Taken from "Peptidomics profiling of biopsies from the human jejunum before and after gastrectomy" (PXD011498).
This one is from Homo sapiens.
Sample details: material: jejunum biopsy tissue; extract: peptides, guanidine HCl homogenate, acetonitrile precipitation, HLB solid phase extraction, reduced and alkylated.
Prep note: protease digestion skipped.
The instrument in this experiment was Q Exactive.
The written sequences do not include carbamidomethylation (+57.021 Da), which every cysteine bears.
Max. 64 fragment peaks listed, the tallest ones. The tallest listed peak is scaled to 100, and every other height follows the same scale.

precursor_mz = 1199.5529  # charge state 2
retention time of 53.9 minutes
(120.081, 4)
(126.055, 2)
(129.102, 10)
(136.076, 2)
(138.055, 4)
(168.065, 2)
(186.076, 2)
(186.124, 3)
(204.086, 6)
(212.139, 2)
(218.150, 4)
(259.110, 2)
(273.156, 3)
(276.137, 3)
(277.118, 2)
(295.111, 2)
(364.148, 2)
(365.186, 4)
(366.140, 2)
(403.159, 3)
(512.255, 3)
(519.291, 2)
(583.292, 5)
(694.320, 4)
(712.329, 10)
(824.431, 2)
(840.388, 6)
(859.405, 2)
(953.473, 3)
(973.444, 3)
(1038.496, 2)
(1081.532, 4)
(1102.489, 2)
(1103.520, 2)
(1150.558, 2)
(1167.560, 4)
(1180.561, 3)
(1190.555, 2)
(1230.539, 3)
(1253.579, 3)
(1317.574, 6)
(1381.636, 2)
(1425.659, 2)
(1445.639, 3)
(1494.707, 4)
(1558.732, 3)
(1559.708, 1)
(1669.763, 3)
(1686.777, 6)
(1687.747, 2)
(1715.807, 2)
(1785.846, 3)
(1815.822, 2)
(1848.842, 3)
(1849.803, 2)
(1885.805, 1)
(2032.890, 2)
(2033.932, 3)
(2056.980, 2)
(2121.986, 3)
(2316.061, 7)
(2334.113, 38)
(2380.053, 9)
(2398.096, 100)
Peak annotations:
| m/z | ion |
|---|---|
| 218.150 | y2 +KA |
| 365.186 | y3 +M(ox) |
| 512.255 | y4 +F |
| 583.292 | y5 +A |
| 859.405 | y7 +FE |
| 973.444 | y8 +N |
| 1102.489 | y9 +E |
| 1230.539 | y10 +Q |
| 1317.574 | y11 +S |
| 1445.639 | y12 +Q |
| 1558.732 | y13 +L |
| 2121.986 | y18 |
| 277.118 | b2 +(ac)-SF |
| 364.148 | b3 +S |
| 712.329 | b6 +GKY |
| 840.388 | b7 +Q |
| 953.473 | b8 +L |
| 1081.532 | b9 +Q |
| 1425.659 | b12 +SQE |
| 1686.777 | b14 +NF |
| 1815.822 | b15 +E |
| 2033.932 | b17 +AF |
| 519.291 | y5-CH4SO |
| 1038.496 | y9-CH4SO |
| 1253.579 | y11-CH4SO |
| 1381.636 | y12-CH4SO |
| 1785.846 | y15-CH4SO |
| 259.110 | b2-H2O |
| 403.159 | b4-H2O |
| 694.320 | b6-H2O |
| 1150.558 | b10-H2O |
| 1669.763 | b14-NH3 |
| 1167.560 | precursor-CH4SO++ |
| 1190.555 | precursor-H2O++ |
| 2398.096 | precursor |
| 273.156 | internal-SGK |
| 120.081 | imm(F) |
| 136.076 | imm(Y) |
Interpretation: (ac)-SFSGKYQLQSQENFEAFM(ox)KA, probability 99%
Modified residues: acetylation on the N-terminus and oxidation on M18 | Chemical formula: C107H156N26O35S | Precursor mass error: -1.4 ppm | Matched intensity: 65% | Cleavages seen: 15 of 19 | Protein: Fatty acid-binding protein, liver (FABP1, P07148)